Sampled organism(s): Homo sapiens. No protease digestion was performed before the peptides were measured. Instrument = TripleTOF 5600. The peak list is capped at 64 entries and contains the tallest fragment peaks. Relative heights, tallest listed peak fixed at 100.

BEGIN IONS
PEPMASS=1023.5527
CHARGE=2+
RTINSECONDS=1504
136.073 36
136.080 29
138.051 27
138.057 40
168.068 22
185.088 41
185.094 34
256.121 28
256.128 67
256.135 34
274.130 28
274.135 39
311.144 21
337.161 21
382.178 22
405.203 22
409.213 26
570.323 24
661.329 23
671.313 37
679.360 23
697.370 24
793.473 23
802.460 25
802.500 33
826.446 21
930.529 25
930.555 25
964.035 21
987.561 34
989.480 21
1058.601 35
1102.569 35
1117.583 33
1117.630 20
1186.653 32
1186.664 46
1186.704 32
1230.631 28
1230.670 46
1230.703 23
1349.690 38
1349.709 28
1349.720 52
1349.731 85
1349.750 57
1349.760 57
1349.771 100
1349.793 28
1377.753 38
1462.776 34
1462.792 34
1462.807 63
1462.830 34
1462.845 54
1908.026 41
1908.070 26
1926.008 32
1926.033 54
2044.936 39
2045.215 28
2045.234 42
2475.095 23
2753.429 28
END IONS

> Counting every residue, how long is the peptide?
Length: 17 residues.

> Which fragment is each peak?
256.128 = b3-H2O, 1462.807 = y12, 1349.720 = y11, 274.135 = b3, 136.073 = Imm-Y, 1058.601 = y9, 185.094 = b2-H2O, 1186.653 = y10, 930.529 = y8, 802.460 = y7, 697.370 = b6, 679.360 = b6-H2O, 382.178 = int AYF, 964.035 = b16²⁺

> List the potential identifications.
TTAYFLYQQQGRLDKLT
ID confidence: 0.90

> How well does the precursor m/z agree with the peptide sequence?
Against the calculated m/z of 1023.5364, the error is +16.0 ppm.

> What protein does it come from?
HLA class II histocompatibility antigen gamma chain (CD74, P04233), residues 66 to 82.

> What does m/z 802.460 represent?
You are looking at y7 at m/z 802.460, which corresponds to the last 7 residues (GRLDKLT), charge 1+.

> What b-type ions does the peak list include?
b3, b6 and b16.